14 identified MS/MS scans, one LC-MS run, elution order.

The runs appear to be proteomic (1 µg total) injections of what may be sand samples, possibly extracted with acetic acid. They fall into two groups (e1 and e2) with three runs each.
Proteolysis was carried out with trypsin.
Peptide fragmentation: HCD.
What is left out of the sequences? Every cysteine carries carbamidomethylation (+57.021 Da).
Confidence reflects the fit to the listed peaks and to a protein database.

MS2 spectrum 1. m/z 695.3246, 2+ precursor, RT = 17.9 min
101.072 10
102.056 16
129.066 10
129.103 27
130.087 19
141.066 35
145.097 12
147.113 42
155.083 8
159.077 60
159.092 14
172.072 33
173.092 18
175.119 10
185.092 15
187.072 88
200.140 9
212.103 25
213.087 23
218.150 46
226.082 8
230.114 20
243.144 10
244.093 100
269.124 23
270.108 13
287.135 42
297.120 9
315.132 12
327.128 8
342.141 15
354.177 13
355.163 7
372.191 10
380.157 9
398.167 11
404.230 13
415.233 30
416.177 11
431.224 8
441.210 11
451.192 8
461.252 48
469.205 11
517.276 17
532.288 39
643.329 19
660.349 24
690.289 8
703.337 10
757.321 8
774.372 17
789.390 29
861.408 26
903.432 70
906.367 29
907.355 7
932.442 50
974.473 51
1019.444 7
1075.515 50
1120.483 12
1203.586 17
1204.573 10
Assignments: y1 (147.113) | y2 (218.150) | y3 (404.230) | y4 (461.252) | y5 (532.288) | y6 (660.349) | y7 (789.390) | y8 (903.432) | y9 (974.473) | y10 (1075.515) | y12 (1203.586) | b2 (187.072) | b3 (244.093) | b4 (315.132) | b5 (416.177) | y1-H2O (129.103) | y1-NH3 (130.087) | y2-H2O (200.140) | b3-H2O (226.082) | b4-H2O (297.120) | b5-H2O (398.167) | b6-H2O (469.205) | a2 (159.077) | a4 (287.135) | int. GA (129.066) | int. AT-CO (145.097) | int. AT-H2O (155.083) | int. AT (173.092) | int. GAT-H2O (212.103) | int. GAT (230.114) | imm(Q) (101.072) | imm(E) (102.056) | imm(W) (159.092)
Rank 1: GEGATANEQAGWAK (confidence 0.99)
Calculated monoisotopic mass: 1388.6321 Da
Explained intensity: 66%
Bond coverage: 12 of 13
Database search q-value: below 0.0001
Residues the ladder does not order: G1-E2
Apparently also in the isolation window: GNVTISECDPNGK (2+), giving b2 (172.072) | b4 (372.191) | y4 (415.233) | y6 (690.289) | y8 (906.367) | y9 (1019.444)

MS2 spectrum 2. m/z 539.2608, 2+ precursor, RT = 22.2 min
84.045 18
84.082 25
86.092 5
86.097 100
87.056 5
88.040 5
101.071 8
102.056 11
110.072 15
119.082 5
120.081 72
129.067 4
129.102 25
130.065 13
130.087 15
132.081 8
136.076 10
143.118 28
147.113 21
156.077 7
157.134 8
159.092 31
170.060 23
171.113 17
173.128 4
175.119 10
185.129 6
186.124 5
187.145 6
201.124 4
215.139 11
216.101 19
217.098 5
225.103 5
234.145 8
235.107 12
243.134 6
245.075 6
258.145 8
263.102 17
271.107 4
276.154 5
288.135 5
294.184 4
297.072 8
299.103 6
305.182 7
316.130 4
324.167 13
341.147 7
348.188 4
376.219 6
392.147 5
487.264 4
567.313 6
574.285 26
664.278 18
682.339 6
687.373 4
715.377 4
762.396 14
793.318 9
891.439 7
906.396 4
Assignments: y1 (147.113) | y2 (234.145) | y3 (305.182) | y4 (376.219) | y8 (762.396) | y9 (891.439) | b2 (316.130) | y1-H2O (129.102) | y1-NH3 (130.087) | a2 (288.135) | imm(E-H2O) (84.045) | imm(K-NH3) (84.082) | imm(E) (102.056) | imm(W) (159.092)
Rank 1: WESAVEAASK (confidence 0.90)
Calculated monoisotopic mass: 1076.5138 Da
Explained intensity: 25%
Bond coverage: 6 of 9
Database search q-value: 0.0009
Residues the ladder does not order: S3-E6

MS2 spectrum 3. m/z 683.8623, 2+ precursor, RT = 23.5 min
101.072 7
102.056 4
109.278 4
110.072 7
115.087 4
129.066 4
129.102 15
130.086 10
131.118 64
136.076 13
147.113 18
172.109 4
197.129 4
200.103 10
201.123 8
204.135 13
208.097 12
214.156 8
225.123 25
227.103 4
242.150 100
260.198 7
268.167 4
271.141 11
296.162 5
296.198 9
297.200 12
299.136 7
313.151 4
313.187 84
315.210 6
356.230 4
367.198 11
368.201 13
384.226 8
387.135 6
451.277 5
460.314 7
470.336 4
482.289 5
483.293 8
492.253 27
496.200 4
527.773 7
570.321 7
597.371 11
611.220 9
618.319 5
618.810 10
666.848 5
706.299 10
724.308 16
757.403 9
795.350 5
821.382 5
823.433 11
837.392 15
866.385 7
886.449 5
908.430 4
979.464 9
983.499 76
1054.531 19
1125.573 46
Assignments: y1 (147.113) | y2 (260.198) | y4 (460.314) | y5 (597.371) | y6 (757.403) | y7 (886.449) | y8 (983.499) | y8 2+ (492.253) | y9 (1054.531) | y9 2+ (527.773) | y10 (1125.573) | b2 (242.150) | b3 (313.187) | b4 (384.226) | y1-H2O (129.102) | y1-NH3 (130.086) | y11-H2O 2+ (618.319) | y11-NH3 2+ (618.810) | b2-NH3 (225.123) | b3-NH3 (296.162) | b4-NH3 (367.198) | a2 (214.156) | a4 (356.230) | int. QA-CO (172.109) | int. QA (200.103) | int. SL (201.123) | int. PE (227.103) | int. QAA (271.141) | int. PEC (387.135) | int. PECHSL (724.308) | imm(Q) (101.072) | imm(E) (102.056) | imm(H) (110.072)
Rank 1: LQAAPECHSLLK (confidence 0.99)
Calculated monoisotopic mass: 1365.7075 Da
Explained intensity: 67%
Bond coverage: 9 of 11
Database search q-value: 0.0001
Residues the ladder does not order: L1-Q2, S9-L10

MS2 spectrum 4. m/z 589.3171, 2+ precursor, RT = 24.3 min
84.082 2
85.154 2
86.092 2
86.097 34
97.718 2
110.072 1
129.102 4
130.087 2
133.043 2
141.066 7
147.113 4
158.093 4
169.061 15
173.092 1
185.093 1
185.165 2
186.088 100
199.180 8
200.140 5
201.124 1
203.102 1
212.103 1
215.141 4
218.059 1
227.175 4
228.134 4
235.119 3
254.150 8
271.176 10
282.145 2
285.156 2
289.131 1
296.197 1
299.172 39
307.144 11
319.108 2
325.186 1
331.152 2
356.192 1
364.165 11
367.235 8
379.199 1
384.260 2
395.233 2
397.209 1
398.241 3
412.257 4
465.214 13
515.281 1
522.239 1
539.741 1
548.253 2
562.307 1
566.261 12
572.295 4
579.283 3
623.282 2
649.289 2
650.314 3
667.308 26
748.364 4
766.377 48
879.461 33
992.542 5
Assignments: y1 (147.113) | y2 (307.144) | y3 (364.165) | y4 (465.214) | y5 (566.261) | y6 (667.308) | y7 (766.377) | y8 (879.461) | y9 (992.542) | b2 (186.088) | b3 (299.172) | b4 (412.257) | y1-H2O (129.102) | y1-NH3 (130.087) | y2-H2O (289.131) | y5-H2O (548.253) | y7-H2O (748.364) | b2-NH3 (169.061) | b3-NH3 (282.145) | b4-NH3 (395.233) | a2 (158.093) | a3 (271.176) | a4 (384.260) | int. TT-H2O (185.093) | int. II-CO (199.180) | int. NI-CO (200.140) | int. VT (201.124) | int. TT (203.102) | int. GC (218.059) | int. II (227.175) | int. NI (228.134) | int. TGC (319.108) | imm(K-NH3) (84.082) | imm(L/I) (86.097) | imm(C(cam)) (133.043)
Rank 1: ANIIVTTTGCK (confidence 0.99)
Calculated monoisotopic mass: 1176.6173 Da
Explained intensity: 85%
Bond coverage: 9 of 10
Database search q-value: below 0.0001
Residues the ladder does not order: A1-N2

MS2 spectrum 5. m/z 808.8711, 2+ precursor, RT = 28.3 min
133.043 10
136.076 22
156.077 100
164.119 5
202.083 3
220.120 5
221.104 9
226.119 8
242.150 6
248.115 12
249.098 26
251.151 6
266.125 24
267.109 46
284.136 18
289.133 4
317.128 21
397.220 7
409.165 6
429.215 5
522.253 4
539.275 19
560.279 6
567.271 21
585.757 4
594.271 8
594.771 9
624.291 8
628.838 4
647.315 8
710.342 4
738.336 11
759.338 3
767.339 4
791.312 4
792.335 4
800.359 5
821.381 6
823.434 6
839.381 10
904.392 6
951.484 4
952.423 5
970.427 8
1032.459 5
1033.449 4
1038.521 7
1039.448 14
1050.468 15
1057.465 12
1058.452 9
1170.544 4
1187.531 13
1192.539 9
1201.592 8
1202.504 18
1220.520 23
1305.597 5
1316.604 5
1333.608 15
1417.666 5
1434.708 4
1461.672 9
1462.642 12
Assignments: y1 (156.077) | y2 (284.136) | y3 (397.220) | y4 (560.279) | y5 (647.315) | y9 (1050.468) | y10 (1187.531) | y10 2+ (594.271) | y13 2+ (759.338) | b3 (317.128) | b5 (567.271) | b6 (624.291) | b7 (738.336) | b8 (839.381) | b9 (970.427) | b10 (1057.465) | b11 (1220.520) | b12 (1333.608) | b13 (1461.672) | y2-H2O (266.125) | y2-NH3 (267.109) | y9-H2O (1032.459) | y9-NH3 (1033.449) | y10-NH3 2+ (585.757) | b8-H2O (821.381) | b9-H2O (952.423) | b10-H2O (1039.448) | b11-H2O (1202.504) | a3 (289.133) | a5 (539.275) | a7 (710.342) | p-NH3 2+ (800.359) | int. IQ (242.150) | int. LH (251.151) | imm(C(cam)) (133.043) | imm(Y) (136.076) | y10 2+ M+1 (594.771)
Rank 1: VGCLHGNTMSYIQH (confidence 0.99)
Calculated monoisotopic mass: 1615.7235 Da
Explained intensity: 74%
Bond coverage: 12 of 13
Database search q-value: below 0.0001
Residues the ladder does not order: G2-C3

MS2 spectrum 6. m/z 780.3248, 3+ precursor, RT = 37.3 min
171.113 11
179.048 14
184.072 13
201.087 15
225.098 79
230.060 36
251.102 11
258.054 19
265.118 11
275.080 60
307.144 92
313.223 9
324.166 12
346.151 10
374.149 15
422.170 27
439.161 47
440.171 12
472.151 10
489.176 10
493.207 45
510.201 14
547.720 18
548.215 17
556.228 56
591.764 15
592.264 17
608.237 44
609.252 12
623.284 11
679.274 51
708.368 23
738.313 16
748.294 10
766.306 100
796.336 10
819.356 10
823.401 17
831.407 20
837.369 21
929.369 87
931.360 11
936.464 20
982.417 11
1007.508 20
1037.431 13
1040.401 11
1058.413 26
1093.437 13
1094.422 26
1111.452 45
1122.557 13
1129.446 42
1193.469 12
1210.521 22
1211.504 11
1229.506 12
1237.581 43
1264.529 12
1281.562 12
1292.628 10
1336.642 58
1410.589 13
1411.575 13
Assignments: y2 (307.144) | y3 (422.170) | y4 (493.207) | y5 (608.237) | y6 (679.274) | y7 (766.306) | y8 (929.369) | y9 (1058.413) | y10 (1129.446) | b2 (275.080) | b3 (374.149) | b4 (489.176) | b7 (796.336) | b9 (982.417) | b10 (1111.452) | b10 2+ (556.228) | b11 (1210.521) | b12 (1281.562) | b13 (1410.589) | y7-H2O (748.294) | y9-H2O (1040.401) | y11-NH3 (1211.504) | b2-NH3 (258.054) | b4-NH3 (472.151) | b10-H2O (1093.437) | b10-NH3 (1094.422) | b10-NH3 2+ (547.720) | b12-NH3 (1264.529) | a3 (346.151) | int. LG (171.113) | int. AE (201.087) | int. YS (251.102)
Rank 1: CNVDLGHGEEVAEYSADADCK (confidence 0.99)
Calculated monoisotopic mass: 2337.9478 Da
Explained intensity: 59%
Bond coverage: 15 of 20
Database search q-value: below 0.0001
Residues the ladder does not order: C1-N2, L5-H7, G8-E9, C20-K21

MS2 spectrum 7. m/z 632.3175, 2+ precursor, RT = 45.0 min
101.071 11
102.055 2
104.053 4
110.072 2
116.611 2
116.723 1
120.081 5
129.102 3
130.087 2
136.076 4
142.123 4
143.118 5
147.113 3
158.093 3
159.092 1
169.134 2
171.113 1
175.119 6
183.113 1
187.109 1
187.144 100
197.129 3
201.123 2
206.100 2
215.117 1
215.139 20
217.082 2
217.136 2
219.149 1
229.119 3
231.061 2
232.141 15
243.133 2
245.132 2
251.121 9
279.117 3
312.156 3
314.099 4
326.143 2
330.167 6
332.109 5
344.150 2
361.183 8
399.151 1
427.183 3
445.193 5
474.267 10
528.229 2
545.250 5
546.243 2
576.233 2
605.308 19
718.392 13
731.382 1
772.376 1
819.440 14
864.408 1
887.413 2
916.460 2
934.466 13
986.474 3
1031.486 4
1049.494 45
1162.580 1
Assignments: y1 (175.119) | y2 (232.141) | y3 (361.183) | y4 (474.267) | y5 (605.308) | y6 (718.392) | y7 (819.440) | y8 (934.466) | y9 (1049.494) | y10 (1162.580) | b2 (215.139) | b3 (330.167) | b4 (445.193) | b5 (546.243) | y1-NH3 (158.093) | y2-NH3 (215.117) | y8-H2O (916.460) | y9-H2O (1031.486) | b2-H2O (197.129) | b3-H2O (312.156) | b4-H2O (427.183) | b5-H2O (528.229) | a2 (187.144) | int. LD-CO (201.123) | int. DT (217.082) | int. LM-CO (217.136) | int. LD (229.119) | int. DD (231.061) | int. IE (243.133) | int. LM (245.132) | int. DDT-H2O (314.099) | int. DDT (332.109) | imm(E) (102.055) | imm(M) (104.053)
Rank 1: TLDDTLMIEGR (confidence 0.99)
Calculated monoisotopic mass: 1262.6177 Da
Explained intensity: 79%
Bond coverage: 10 of 10
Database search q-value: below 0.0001
Residues the ladder does not order: none

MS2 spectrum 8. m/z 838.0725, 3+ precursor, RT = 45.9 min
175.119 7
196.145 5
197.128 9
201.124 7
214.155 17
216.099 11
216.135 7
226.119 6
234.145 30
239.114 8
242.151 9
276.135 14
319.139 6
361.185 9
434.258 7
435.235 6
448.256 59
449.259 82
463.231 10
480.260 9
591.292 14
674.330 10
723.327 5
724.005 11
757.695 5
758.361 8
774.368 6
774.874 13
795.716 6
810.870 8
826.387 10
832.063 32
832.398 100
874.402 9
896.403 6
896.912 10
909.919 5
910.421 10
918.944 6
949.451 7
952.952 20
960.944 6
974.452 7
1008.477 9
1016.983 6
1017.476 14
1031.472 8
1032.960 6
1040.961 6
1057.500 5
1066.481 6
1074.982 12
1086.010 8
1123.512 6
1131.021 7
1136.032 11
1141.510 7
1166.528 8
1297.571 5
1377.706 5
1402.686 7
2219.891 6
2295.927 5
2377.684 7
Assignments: y2 (234.145) | y4 (434.258) | y12 2+ (674.330) | y14 2+ (774.368) | y16 2+ (896.403) | y17 2+ (952.952) | y18 2+ (1016.983) | y19 3+ (724.005) | y20 2+ (1136.032) | b2 (242.151) | b4 (480.260) | y2-H2O (216.135) | y9-NH3 (974.452) | y18-NH3 2+ (1008.477) | b4-NH3 (463.231) | b5-NH3 (591.292) | b15-NH3 2+ (874.402) | b16-NH3 2+ (909.919) | b18-NH3 2+ (1031.472) | b19-NH3 2+ (1074.982) | b20-H2O 2+ (1131.021) | a2 (214.155) | p-H2O 3+ (832.063) | p-NH3 3+ (832.398) | int. SL (201.124) | int. TH (239.114) | y16 2+ M+1 (896.912) | b16-NH3 2+ M+1 (910.421) | y18 2+ M+1 (1017.476)
Rank 1: QLTHQLEDAEERADQAENSLSK (confidence 0.90)
Calculated monoisotopic mass: 2511.1837 Da
Explained intensity: 52%
Bond coverage: 9 of 21
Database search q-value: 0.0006
Residues the ladder does not order: Q1-L2, E7-D8, A9-E10, E11-N18, S19-L20, S21-K22

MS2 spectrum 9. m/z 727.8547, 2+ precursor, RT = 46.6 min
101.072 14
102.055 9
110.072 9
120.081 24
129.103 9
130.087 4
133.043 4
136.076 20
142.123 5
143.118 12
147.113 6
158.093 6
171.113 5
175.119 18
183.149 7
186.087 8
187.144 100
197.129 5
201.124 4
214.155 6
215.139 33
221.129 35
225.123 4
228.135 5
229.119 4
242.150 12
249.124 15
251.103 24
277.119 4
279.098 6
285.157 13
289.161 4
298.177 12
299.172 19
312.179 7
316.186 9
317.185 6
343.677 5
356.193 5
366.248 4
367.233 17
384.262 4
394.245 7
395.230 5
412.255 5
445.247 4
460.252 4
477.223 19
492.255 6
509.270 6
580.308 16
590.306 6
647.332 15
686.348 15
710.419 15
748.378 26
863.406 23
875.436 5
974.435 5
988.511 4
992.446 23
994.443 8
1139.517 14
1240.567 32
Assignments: y1 (175.119) | y2 (289.161) | y4 (477.223) | y5 (590.306) | y6 (647.332) | y7 (748.378) | y8 (863.406) | y9 (992.446) | y10 (1139.517) | y11 (1240.567) | b2 (215.139) | b3 (316.186) | y1-NH3 (158.093) | y9-H2O (974.435) | b2-H2O (197.129) | b3-H2O (298.177) | b4-H2O (445.247) | a2 (187.144) | int. GI-CO (143.118) | int. GI (171.113) | int. TF-CO (221.129) | int. GIG (228.135) | int. TF (249.124) | int. FE (277.119) | imm(E) (102.055) | imm(F) (120.081)
Rank 1: TITFEDTGIGMNR (confidence 0.99)
Calculated monoisotopic mass: 1453.6871 Da
Explained intensity: 59%
Bond coverage: 10 of 12
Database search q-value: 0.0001
Residues the ladder does not order: T1-I2, G10-M11

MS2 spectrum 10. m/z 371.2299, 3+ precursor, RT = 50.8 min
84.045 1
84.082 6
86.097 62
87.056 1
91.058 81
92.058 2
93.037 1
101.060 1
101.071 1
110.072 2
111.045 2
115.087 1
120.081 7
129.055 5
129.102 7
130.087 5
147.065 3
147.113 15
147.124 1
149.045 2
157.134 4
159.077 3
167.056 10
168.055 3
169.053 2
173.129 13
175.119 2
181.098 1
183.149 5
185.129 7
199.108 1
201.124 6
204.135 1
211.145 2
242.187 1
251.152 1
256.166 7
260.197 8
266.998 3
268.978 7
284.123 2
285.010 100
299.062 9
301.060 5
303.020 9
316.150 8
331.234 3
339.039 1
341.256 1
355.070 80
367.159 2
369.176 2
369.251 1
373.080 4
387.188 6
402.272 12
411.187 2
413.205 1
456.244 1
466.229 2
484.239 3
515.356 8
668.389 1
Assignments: y1 (147.113) | y2 (260.197) | y3 (331.234) | y4 (402.272) | y5 (515.356) | b2 (201.124) | b3 (316.150) | b4 (387.188) | b5 (484.239) | y1-H2O (129.102) | y1-NH3 (130.087) | y2-H2O (242.187) | b4-H2O (369.176) | b5-H2O (466.229) | a2 (173.129) | a5 (456.244) | int. LAA (256.166) | int. DAP (284.123) | int. ILAA (369.251) | imm(K-NH3) (84.082) | imm(L/I) (86.097)
Rank 1: TVDAPILAAIK (confidence 0.99)
Calculated monoisotopic mass: 1110.6649 Da
Explained intensity: 32%
Bond coverage: 9 of 10
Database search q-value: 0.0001
Residues the ladder does not order: T1-V2

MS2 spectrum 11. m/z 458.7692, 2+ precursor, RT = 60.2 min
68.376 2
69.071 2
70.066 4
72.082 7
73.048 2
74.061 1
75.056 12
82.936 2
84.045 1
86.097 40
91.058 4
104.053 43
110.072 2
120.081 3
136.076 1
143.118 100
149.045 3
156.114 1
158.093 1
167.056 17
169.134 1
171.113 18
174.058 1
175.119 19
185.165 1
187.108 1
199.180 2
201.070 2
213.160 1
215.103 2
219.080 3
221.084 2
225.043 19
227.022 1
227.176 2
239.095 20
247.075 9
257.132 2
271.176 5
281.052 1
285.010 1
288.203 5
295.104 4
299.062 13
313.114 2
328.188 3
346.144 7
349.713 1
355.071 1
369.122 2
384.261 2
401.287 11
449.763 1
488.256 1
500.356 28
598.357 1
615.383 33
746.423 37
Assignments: y1 (175.119) | y2 (288.203) | y3 (401.287) | y4 (500.356) | y5 (615.383) | y6 (746.423) | b2 (171.113) | y1-NH3 (158.093) | y2-NH3 (271.176) | y3-NH3 (384.261) | y5-NH3 (598.357) | a2 (143.118) | p-H2O 2+ (449.763) | int. VL-CO (185.165) | int. DV-CO (187.108) | int. LI-CO (199.180) | int. VL (213.160) | int. DV (215.103) | int. MD-CO (219.080) | int. LI (227.176) | int. MD (247.075) | int. DVL (328.188) | int. MDV (346.144) | imm(V) (72.082) | imm(L/I) (86.097) | imm(M) (104.053)
Rank 1: GIMDVLIR (confidence 0.99)
Calculated monoisotopic mass: 915.5212 Da
Explained intensity: 75%
Bond coverage: 6 of 7
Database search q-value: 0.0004
Residues the ladder does not order: G1-I2

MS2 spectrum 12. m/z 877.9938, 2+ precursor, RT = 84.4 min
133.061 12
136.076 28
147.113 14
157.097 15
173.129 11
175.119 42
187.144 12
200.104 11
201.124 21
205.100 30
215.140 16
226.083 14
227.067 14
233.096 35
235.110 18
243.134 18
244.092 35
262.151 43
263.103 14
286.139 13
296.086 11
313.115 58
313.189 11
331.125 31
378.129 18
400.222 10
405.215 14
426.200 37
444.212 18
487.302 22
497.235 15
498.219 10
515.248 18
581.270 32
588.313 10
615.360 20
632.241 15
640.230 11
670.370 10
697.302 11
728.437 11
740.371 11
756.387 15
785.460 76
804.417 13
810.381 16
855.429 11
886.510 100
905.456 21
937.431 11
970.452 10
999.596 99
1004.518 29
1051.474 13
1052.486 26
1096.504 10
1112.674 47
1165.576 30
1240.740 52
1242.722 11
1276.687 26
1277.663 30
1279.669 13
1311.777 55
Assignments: y1 (175.119) | y4 (487.302) | y5 (615.360) | y6 (728.437) | y7 (785.460) | y8 (886.510) | y9 (999.596) | y10 (1112.674) | y11 (1240.740) | y12 (1311.777) | b2 (244.092) | b3 (331.125) | b4 (444.212) | b5 (515.248) | b7 (756.387) | b2-H2O (226.083) | b2-NH3 (227.067) | b3-H2O (313.115) | b4-H2O (426.200) | b5-H2O (497.235) | b5-NH3 (498.219) | int. SL-CO (173.129) | int. IT-CO (187.144) | int. AQ (200.104) | int. SL (201.124) | int. IT (215.140) | int. LAQ (313.189) | int. QSLA (400.222)
Rank 1: DQSLAQLITGLQAQIR (confidence 0.99)
Calculated monoisotopic mass: 1753.9686 Da
Explained intensity: 57%
Bond coverage: 12 of 15
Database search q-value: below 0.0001
Residues the ladder does not order: D1-Q2, A13-I15

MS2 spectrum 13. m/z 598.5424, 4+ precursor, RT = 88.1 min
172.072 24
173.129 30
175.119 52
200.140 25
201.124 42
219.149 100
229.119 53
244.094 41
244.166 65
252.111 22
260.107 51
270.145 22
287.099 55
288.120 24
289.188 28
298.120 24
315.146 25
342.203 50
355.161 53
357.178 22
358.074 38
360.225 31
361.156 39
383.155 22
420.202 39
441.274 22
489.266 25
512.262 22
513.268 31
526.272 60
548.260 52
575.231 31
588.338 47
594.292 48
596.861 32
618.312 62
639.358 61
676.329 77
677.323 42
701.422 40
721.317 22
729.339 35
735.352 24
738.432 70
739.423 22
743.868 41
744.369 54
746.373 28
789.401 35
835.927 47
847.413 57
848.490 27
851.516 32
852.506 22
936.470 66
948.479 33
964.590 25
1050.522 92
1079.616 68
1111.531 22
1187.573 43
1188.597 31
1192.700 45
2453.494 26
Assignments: y1 (175.119) | y3 (420.202) | y4 (548.260) | y5 (676.329) | y6 (789.401) | y7 (936.470) | y8 (1050.522) | y9 (1187.573) | y9 2+ (594.292) | y12 2+ (743.868) | y14 2+ (835.927) | b2 (260.107) | b3 (361.156) | y12-NH3 2+ (735.352) | b5-H2O (575.231) | int. IHNF (512.262) | y12 2+ M+1 (744.369)
Rank 1: VCTMTQALADIHNFIQQMNR (confidence 0.99)
Calculated monoisotopic mass: 2390.1293 Da
Explained intensity: 31%
Bond coverage: 12 of 19
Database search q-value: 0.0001
Residues the ladder does not order: V1-C2, M4-Q6, A7-L8, A9-I11, M18-N19

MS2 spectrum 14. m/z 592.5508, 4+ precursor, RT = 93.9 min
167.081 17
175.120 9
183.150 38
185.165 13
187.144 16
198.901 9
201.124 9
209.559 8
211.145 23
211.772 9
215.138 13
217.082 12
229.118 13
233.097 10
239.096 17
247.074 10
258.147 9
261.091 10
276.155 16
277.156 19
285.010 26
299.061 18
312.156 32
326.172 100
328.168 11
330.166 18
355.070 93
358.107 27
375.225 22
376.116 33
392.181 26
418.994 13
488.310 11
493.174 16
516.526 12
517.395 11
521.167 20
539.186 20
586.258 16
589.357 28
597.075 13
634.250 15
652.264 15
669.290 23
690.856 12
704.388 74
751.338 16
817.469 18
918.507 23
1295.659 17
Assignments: y2 (276.155) | y3 (375.225) | y4 (488.310) | y5 (589.357) | y6 (704.388) | y7 (817.469) | y8 (918.507) | b2 (261.091) | b3 (376.116) | b4 (539.186) | b5 (652.264) | b6 (751.338) | y2-H2O (258.147) | b3-H2O (358.107) | b4-H2O (521.167) | b5-H2O (634.250) | a2 (233.097) | int. TID-H2O (312.156) | int. PID (326.172) | int. TID (330.166) | int. DYI (392.181) | int. PIDME (586.258)
Rank 1: EMDYIVLPIDMETIDTLVEK (confidence 0.99)
Calculated monoisotopic mass: 2366.1637 Da
Explained intensity: 53%
Bond coverage: 12 of 19
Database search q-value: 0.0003
Residues the ladder does not order: E1-M2, L7-E12, E19-K20